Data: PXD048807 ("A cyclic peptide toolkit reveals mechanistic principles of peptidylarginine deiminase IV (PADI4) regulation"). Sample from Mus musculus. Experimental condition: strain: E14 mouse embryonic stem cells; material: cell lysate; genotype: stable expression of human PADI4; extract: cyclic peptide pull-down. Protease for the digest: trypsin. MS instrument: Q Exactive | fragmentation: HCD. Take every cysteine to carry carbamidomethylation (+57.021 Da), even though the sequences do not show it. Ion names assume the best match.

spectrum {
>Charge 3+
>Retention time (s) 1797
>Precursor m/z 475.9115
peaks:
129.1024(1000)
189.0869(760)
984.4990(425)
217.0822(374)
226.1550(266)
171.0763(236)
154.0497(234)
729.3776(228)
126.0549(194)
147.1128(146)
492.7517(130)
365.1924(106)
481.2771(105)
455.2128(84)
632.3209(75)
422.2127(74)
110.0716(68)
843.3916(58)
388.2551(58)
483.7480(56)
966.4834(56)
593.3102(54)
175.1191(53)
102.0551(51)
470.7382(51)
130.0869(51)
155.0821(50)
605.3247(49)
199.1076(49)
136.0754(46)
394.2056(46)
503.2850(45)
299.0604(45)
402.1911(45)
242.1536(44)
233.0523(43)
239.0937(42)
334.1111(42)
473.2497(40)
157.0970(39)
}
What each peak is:
102.0551	imm E
129.1024	y1-18
130.0869	y1-17
147.1128	y1
155.0821	int(PG)
189.0869	a2
199.1076	int(TP)
217.0822	b2
226.1550	int(PK)
365.1924	y6^2
388.2551	y3
455.2128	int(PEDL)
481.2771	int(PKPGT)
483.7480	y9-18^2
492.7517	y9^2
503.2850	y4
605.3247	y11^2
632.3209	y5
729.3776	y6
966.4834	y9-18
984.4990	y9
Sequence: SEPKPGTPEDLQK
Confidence in the match: 99%
PTMs: none | Explained intensity: 74% | Bonds covered: 7 of 12 | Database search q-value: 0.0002 | Source protein: Protein CMSS1 (Cmss1, Q9CZT6) | Location: 82-94 | Taxon: Mus musculus